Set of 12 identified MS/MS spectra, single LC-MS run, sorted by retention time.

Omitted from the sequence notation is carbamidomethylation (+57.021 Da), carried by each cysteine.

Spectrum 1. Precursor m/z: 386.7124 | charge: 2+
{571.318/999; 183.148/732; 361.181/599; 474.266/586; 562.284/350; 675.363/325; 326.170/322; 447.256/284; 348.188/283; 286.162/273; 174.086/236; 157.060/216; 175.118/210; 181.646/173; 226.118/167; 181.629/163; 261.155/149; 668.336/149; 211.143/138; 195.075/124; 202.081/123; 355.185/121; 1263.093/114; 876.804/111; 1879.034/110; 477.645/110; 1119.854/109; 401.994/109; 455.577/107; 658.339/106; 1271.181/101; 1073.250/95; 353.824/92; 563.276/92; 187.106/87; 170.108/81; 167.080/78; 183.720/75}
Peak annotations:
m/z 261.155: y2
m/z 348.188: y3
m/z 447.256: y4
m/z 562.284: y5
m/z 675.363: y6
m/z 211.143: b2
m/z 326.170: b3
m/z 658.339: y6-17
m/z 183.148: a2
Leading candidate: PLDVSNK
Match confidence: 99%
Modifications: none | Taxon: Saccharomyces cerevisiae

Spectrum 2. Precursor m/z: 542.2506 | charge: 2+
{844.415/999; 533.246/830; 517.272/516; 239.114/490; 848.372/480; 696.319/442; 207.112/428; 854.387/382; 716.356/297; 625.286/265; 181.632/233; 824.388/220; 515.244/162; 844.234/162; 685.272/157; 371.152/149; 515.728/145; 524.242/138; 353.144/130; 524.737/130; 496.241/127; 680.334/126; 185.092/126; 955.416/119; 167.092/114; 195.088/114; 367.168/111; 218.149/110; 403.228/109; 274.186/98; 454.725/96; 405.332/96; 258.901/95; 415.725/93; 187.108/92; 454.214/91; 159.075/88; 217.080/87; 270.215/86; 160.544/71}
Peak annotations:
m/z 218.149: y2
m/z 496.241: y4
m/z 625.286: y5
m/z 696.319: y6
m/z 854.387: y8
m/z 371.152: b4-17
m/z 685.272: b7-18
m/z 533.246: p-18^2
Leading candidate: QTGTAEDYAK
Match confidence: 99%
Modifications: none | Taxon: Saccharomyces cerevisiae | Peptide ends: one end was not made by the enzyme

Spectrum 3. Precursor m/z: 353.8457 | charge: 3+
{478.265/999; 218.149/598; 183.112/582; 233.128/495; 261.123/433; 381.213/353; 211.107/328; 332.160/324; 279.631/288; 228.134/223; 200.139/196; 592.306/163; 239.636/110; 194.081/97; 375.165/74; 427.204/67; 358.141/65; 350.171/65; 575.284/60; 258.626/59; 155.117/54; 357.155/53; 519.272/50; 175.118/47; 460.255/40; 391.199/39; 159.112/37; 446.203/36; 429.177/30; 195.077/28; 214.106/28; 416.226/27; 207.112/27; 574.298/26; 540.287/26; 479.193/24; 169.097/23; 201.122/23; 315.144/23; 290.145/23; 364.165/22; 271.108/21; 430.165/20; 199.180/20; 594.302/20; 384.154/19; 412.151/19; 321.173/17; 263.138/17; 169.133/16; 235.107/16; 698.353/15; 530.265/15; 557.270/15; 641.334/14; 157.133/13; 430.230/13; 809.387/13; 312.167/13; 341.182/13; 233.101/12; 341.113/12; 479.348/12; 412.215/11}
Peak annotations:
m/z 175.118: y1
m/z 290.145: y2
m/z 427.204: y3
m/z 214.106: y3^2
m/z 540.287: y4
m/z 641.334: y5
m/z 321.173: y5^2
m/z 698.353: y6
m/z 261.123: b2
m/z 312.167: y5-18^2
m/z 391.199: y7-18^2
m/z 233.128: a2
m/z 530.265: p^2
Leading candidate: M(ox)ITGTIHDR
Match confidence: 85%
Other contenders: something else - 15%
Modifications: oxidation on M1 | Taxon: Saccharomyces cerevisiae | Peptide ends: one end was not made by the enzyme

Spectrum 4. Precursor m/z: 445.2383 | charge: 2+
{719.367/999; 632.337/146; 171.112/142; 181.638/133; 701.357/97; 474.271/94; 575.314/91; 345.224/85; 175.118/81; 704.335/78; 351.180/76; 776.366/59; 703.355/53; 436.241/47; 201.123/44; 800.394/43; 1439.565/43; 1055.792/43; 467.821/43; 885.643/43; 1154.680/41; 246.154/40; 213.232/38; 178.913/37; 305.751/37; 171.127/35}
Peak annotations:
m/z 175.118: y1
m/z 246.154: y2
m/z 345.224: y3
m/z 474.271: y4
m/z 575.314: y5
m/z 632.337: y6
m/z 719.367: y7
m/z 171.112: b2
m/z 701.357: y7-18
m/z 351.180: y7-18^2
m/z 436.241: p-18^2
m/z 201.123: internal-IS
Leading candidate: GISGTEVAR
Match confidence: 99%
Modifications: none | Taxon: Saccharomyces cerevisiae | Peptide ends: one end was not made by the enzyme

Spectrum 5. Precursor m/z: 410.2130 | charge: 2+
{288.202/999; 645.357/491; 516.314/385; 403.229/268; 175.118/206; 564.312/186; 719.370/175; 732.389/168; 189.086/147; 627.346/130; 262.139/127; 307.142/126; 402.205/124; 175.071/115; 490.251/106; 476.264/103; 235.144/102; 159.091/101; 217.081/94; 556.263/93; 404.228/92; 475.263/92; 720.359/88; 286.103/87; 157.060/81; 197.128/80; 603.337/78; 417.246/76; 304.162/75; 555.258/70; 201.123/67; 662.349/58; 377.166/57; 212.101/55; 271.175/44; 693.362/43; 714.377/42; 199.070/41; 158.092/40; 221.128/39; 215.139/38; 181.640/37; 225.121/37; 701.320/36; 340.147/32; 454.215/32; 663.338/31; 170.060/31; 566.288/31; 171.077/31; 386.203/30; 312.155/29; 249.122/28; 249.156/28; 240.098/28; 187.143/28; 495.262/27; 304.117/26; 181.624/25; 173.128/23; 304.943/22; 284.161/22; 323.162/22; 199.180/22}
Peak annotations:
m/z 175.118: y1
m/z 288.202: y2
m/z 403.229: y3
m/z 516.314: y4
m/z 645.357: y5
m/z 732.389: y6
m/z 175.071: b2
m/z 304.117: b3
m/z 158.092: y1-17
m/z 271.175: y2-17
m/z 386.203: y3-17
m/z 627.346: y5-18
m/z 714.377: y6-18
m/z 157.060: b2-18
m/z 286.103: b3-18
m/z 189.086: internal-SE-28
m/z 199.070: internal-SE-18
m/z 217.081: internal-SE
Leading candidate: SSELDLR
Match confidence: 99%
Modifications: none | Taxon: Saccharomyces cerevisiae | Peptide ends: one end was not made by the enzyme

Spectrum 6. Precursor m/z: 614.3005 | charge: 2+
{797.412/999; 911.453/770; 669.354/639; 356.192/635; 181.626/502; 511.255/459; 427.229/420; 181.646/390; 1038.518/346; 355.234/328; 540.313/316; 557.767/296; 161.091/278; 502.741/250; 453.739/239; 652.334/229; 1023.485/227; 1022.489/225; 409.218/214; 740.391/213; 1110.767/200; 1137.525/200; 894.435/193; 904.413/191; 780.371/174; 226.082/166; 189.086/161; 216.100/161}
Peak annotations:
m/z 356.192: y3
m/z 427.229: y4
m/z 540.313: y5
m/z 669.354: y6
m/z 740.391: y7
m/z 797.412: y8
m/z 911.453: y9
m/z 189.086: b2
m/z 409.218: y4-18
m/z 894.435: y9-17
m/z 1022.489: y10-17
m/z 511.255: y10-18^2
m/z 161.091: a2
m/z 1023.485: y10-17 isotope
Leading candidate: TSQNGAEIAHSL
Match confidence: 99%
Modifications: none | Taxon: Saccharomyces cerevisiae | Peptide ends: one end was not made by the enzyme

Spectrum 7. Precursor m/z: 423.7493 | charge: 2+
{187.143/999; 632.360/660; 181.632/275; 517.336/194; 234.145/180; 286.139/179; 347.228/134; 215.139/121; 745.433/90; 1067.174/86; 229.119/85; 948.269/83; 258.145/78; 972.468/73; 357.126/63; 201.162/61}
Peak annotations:
m/z 234.145: y2
m/z 347.228: y3
m/z 517.336: y5
m/z 632.360: y6
m/z 215.139: b2
m/z 187.143: a2
m/z 229.119: internal-LD
m/z 286.139: internal-LDG
Leading candidate: TLDGIISK
Match confidence: 99%
Modifications: none | Taxon: Saccharomyces cerevisiae | Peptide ends: one end was not made by the enzyme

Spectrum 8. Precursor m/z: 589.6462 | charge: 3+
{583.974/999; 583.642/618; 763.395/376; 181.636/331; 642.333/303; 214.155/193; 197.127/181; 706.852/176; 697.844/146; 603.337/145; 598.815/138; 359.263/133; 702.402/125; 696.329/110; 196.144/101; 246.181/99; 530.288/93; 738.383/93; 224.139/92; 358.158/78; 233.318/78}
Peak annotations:
m/z 246.181: y2
m/z 359.263: y3
m/z 603.337: y5
m/z 702.402: y6
m/z 530.288: y9^2
m/z 598.815: y10^2
m/z 642.333: y11^2
m/z 706.852: y12^2
m/z 763.395: y13^2
m/z 697.844: y12-18^2
m/z 224.139: b2-18
m/z 696.329: b12-17^2
m/z 214.155: a2
m/z 583.642: p-18^3
m/z 583.974: p-17^3
m/z 358.158: internal-EDL
Leading candidate: QLLESHNDKVEDLVK
Match confidence: 99%
Modifications: none | Taxon: Saccharomyces cerevisiae | Peptide ends: one end was not made by the enzyme

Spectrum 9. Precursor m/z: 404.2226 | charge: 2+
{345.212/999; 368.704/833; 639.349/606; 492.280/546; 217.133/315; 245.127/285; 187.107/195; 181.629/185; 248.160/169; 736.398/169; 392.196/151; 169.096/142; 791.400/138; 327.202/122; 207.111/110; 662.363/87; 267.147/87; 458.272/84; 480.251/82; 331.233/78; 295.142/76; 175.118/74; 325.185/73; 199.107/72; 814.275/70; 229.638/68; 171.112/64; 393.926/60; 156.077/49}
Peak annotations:
m/z 248.160: y2
m/z 345.212: y3
m/z 492.280: y4
m/z 639.349: y5
m/z 736.398: y6
m/z 368.704: y6^2
m/z 169.096: b2
m/z 327.202: y3-18
m/z 171.112: internal-PT-28
m/z 199.107: internal-PT
m/z 217.133: internal-PF-28
m/z 245.127: internal-PF
m/z 267.147: internal-FF-28
m/z 295.142: internal-FF
m/z 392.196: internal-PFF
Leading candidate: APFFPTK
Match confidence: 99%
Modifications: none | Taxon: Saccharomyces cerevisiae | Peptide ends: one end was not made by the enzyme

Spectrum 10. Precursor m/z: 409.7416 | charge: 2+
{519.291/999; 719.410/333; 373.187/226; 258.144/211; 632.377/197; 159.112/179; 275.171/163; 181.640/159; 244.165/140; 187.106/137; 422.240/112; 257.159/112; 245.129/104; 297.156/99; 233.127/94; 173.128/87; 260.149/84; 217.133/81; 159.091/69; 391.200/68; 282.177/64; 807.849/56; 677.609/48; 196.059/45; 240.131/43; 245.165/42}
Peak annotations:
m/z 275.171: y2
m/z 422.240: y3
m/z 519.291: y4
m/z 260.149: y4^2
m/z 632.377: y5
m/z 719.410: y6
m/z 187.106: b2
m/z 257.159: y2-18
m/z 258.144: y2-17
m/z 282.177: b3-18
m/z 159.112: a2
m/z 217.133: internal-PF-28
m/z 245.129: internal-PF
m/z 373.187: internal-PFQ
Leading candidate: VSLPFQK
Match confidence: 99%
Modifications: none | Taxon: Saccharomyces cerevisiae | Peptide ends: one end was not made by the enzyme

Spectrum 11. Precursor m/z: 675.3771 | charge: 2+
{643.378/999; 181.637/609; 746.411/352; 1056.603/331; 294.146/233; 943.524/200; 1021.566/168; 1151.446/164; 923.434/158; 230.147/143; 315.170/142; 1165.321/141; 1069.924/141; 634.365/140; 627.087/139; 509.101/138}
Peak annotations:
m/z 294.146: y2
m/z 746.411: y6
m/z 1021.566: y8
m/z 943.524: b9
m/z 1056.603: b10
m/z 230.147: y2-64
m/z 643.378: p-64^2
Leading candidate: GIGTFKPELIM(ox)K
Match confidence: 85%
Other contenders: something else - 15%
Modifications: oxidation on M11 | Taxon: Saccharomyces cerevisiae | Peptide ends: one end was not made by the enzyme

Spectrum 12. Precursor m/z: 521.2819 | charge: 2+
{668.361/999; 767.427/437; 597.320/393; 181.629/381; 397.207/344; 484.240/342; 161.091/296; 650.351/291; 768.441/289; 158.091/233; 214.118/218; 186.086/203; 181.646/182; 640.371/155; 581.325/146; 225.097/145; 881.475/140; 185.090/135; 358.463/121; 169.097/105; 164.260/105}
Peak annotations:
m/z 161.091: y2
m/z 185.090: b2
m/z 484.240: b5
m/z 597.320: b6
m/z 668.361: b7
m/z 767.427: b8
m/z 881.475: b9
m/z 650.351: b7-18
m/z 158.091: internal-NA-28
m/z 169.097: internal-PA
m/z 186.086: internal-NA
m/z 214.118: internal-VN
m/z 397.207: internal-PALD
m/z 581.325: internal-PALDLA
Leading candidate: SPALDLAVNAA
Match confidence: 99%
Modifications: none | Taxon: Saccharomyces cerevisiae | Peptide ends: one end was not made by the enzyme

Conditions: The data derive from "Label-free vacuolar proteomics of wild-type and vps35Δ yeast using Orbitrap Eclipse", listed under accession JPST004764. The sample was taken from Saccharomyces cerevisiae. Recorded for this sample: strain: BY4741; material: isolated vacuoles; genotype: wild type; time: stationary phase. Digestion enzyme: trypsin. Instrument: Orbitrap Eclipse, HCD.